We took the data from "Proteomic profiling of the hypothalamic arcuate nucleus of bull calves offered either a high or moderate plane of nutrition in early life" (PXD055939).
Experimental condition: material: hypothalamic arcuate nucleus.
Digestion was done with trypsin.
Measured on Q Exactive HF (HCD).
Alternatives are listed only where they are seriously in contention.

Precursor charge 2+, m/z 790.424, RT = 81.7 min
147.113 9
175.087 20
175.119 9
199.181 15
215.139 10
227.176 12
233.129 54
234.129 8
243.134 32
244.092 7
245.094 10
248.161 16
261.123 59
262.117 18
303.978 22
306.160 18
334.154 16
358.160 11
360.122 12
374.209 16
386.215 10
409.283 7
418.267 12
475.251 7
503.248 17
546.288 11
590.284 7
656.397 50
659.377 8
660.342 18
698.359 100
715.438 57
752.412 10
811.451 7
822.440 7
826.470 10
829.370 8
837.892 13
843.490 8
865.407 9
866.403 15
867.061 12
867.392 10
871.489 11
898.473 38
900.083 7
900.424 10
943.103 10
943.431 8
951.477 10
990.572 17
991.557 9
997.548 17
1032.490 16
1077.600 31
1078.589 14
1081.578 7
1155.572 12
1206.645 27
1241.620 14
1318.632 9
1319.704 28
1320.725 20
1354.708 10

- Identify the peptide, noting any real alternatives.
  PYLESFQPSLGITK
Posterior probability: 99%
Alternatives: none

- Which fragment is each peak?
  147.113 y1; 233.129 a2; 248.161 y2; 261.123 b2; 374.209 b3; 418.267 y4; 503.248 b4; 590.284 b5; 715.438 y7; 826.470 y8-NH3; 843.490 y8; 865.407 b7; 990.572 y9; 1077.600 y10; 1206.645 y11; 1319.704 y12

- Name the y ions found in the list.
  y1, y2, y4, y7, y8, y9, y10, y11 and y12.